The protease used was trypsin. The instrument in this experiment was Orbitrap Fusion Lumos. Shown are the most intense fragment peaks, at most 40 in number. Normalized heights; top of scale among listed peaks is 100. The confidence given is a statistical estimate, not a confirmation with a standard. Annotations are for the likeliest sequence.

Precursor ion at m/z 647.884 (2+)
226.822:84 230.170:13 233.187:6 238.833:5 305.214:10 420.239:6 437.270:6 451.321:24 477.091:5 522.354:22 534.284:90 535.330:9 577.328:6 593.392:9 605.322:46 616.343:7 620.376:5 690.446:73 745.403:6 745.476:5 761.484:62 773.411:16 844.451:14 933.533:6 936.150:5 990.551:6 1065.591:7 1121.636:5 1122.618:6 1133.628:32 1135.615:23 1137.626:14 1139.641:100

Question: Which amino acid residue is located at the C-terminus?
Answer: That is lysine (K).

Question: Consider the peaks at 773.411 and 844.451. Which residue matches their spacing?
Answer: Subtraction gives 71.040, which matches the residue mass of alanine (A) (71.037).

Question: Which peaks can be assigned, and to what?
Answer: 305.214 [cleaved tag], 451.321 [y1+], 522.354 [y2+], 534.284 [b3+], 577.328 [a4+], 593.392 [y3+], 605.322 [b4+], 690.446 [y4+], 761.484 [y5+], 773.411 [b6+], 844.451 [b7+], 933.533 [y7+]

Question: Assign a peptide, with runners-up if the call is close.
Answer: [TMTpro]-GGN[Deamidated]APAAK[TMTpro], strong

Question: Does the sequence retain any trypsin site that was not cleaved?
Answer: None.

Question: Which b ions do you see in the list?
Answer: b3, b4, b6 and b7.